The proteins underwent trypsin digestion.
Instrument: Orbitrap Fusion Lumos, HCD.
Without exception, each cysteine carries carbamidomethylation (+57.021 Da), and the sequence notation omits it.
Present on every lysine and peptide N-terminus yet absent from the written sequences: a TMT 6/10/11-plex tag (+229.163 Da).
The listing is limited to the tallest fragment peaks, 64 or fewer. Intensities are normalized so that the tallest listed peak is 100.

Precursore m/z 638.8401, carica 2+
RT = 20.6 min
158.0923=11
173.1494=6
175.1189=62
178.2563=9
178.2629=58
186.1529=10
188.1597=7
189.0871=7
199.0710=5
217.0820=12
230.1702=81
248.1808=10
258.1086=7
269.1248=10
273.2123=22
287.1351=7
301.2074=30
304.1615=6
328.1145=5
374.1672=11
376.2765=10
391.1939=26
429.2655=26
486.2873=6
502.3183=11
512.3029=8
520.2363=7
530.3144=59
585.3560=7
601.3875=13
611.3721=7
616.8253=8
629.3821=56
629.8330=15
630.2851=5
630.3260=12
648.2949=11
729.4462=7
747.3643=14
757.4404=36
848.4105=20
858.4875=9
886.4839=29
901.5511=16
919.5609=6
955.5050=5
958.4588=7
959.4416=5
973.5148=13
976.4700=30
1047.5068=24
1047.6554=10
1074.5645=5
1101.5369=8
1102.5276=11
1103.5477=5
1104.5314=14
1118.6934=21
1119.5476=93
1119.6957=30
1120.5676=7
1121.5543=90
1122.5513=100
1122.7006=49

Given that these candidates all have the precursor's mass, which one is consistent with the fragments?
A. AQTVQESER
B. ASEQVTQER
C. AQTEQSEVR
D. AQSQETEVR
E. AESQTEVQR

Selected: A, AQTVQESER. The b and y ion matches total 15 for A, 5 for B, 7 for C, 5 for D and 3 for E.

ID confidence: very high
Annotated peaks: 230.1702 = cleaved tag | 175.1189 = y1 | 530.3144 = b3 | 629.3821 = b4 | 757.4404 = b5 | 301.2074 = b1 | 976.4700 = y8 | 886.4839 = b6 | 391.1939 = y3 | 429.2655 = b2 | 273.2123 = a1 | 848.4105 = y7 | 629.8330 = parent-18^2 | 747.3643 = y6 | 601.3875 = a4 | 973.5148 = b7 | 630.3260 = parent-17^2 | 217.0820 = int ES | 158.0923 = y1-17 | 502.3183 = a3 | 374.1672 = y3-17 | 648.2949 = y5 | 858.4875 = a6 | 512.3029 = b3-18 | 258.1086 = int QE | 729.4462 = a5 | 611.3721 = b4-18 | 189.0871 = int ES-28 | 958.4588 = y8-18 | 287.1351 = y2-17 | 520.2363 = y4 | 304.1615 = y2 | 199.0710 = int ES-18 | 630.2851 = y5-18 | 959.4416 = y8-17 | 955.5050 = b7-18